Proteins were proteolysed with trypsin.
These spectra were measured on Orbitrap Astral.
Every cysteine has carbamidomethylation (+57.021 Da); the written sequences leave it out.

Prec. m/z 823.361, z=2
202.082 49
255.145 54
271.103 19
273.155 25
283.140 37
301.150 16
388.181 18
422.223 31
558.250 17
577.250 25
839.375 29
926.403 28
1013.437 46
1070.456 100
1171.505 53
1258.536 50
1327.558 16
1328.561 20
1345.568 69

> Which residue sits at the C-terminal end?
K, that is, lysine.

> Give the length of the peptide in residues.
Length: 18 residues.

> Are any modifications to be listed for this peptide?
Negative.

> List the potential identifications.
GGSVSSTGSSSNTDSSTK [firm]

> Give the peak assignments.
202.082 b(3); 273.155 a(4); 283.140 b(4)-H2O; 301.150 b(4); 388.181 b(5); 422.223 y(4); 558.250 b(7)-H2O; 577.250 y(12)-H2O^2+; 839.375 y(8); 926.403 y(9); 1013.437 y(10); 1070.456 y(11); 1171.505 y(12); 1258.536 y(13); 1327.558 y(14)-H2O; 1328.561 y(14)-H2O isotope; 1345.568 y(14)

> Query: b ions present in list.
b3, b4 and b5.

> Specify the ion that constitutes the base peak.
The identity of the m/z 1070.456 peak is y(11): the last 11 residues (GSSSNTDSSTK), charge 1+.

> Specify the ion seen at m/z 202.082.
The ion at m/z 202.082 is b(3), corresponding to the first 3 residues (GGS), charge 1+.